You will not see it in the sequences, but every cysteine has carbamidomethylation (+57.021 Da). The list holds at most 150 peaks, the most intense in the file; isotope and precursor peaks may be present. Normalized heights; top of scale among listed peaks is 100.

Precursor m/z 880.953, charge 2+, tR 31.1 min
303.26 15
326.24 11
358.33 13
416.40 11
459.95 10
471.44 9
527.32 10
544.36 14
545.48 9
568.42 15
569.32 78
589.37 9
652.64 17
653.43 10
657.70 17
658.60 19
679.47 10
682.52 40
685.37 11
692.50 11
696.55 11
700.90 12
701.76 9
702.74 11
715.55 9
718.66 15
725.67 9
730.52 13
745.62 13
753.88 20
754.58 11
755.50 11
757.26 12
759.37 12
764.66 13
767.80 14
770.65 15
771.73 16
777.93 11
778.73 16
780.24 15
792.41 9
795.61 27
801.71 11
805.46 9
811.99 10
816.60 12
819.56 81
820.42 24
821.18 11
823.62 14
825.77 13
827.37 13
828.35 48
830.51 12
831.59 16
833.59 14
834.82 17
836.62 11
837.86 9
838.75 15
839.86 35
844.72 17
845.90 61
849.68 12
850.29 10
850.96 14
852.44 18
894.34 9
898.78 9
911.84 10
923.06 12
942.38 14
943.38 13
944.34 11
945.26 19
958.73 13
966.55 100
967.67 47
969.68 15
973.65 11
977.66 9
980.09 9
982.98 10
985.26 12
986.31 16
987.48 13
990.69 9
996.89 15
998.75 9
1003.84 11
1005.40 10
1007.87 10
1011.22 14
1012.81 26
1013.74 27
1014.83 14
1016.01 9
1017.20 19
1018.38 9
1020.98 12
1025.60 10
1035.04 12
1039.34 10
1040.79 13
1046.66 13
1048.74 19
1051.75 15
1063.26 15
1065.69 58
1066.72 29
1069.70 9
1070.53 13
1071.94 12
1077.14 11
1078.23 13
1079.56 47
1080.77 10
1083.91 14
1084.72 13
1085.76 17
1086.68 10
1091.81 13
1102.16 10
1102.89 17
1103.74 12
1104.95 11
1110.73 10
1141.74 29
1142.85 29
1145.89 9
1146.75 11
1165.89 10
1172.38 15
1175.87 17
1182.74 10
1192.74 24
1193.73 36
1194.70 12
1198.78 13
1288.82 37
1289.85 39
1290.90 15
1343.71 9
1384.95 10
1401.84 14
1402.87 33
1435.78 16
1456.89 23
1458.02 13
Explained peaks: 569.32: y4; 682.52: y5; 819.56: y6; 966.55: y7; 1065.69: y8; 1193.73: y9; 1435.78: y11; 326.24: b3; 568.42: b5; 696.55: b6; 795.61: b7; 1079.56: b9; 1192.74: b10; 679.47: b6-NH3; 820.42: y6 M+1; 967.67: y7 M+1; 1066.72: y8 M+1; 1194.70: y9 M+1
Interpretation: (fo)-LLANQQVFHISCFR (85%)
Molecular formula: C79H121N23O21S; Calculated monoisotopic mass: 1759.8828 Da; Share of listed intensity explained: 26%; Protein: LIM domain and actin-binding protein 1 (Lima1, Q9ERG0); Residues the ladder does not order: L1-A3, N4-Q5, S11-R14

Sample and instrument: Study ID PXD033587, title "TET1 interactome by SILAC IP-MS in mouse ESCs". The specimen is from Mus musculus. The sample: material: embryonic stem cells; silac mix: empty vector IP (light) vs Tet1 FLAG IP (heavy). The digest was prepared with trypsin. Acquisition: CID on LTQ Orbitrap Velos. MS2 resolution: low (0.5 m/z tolerance).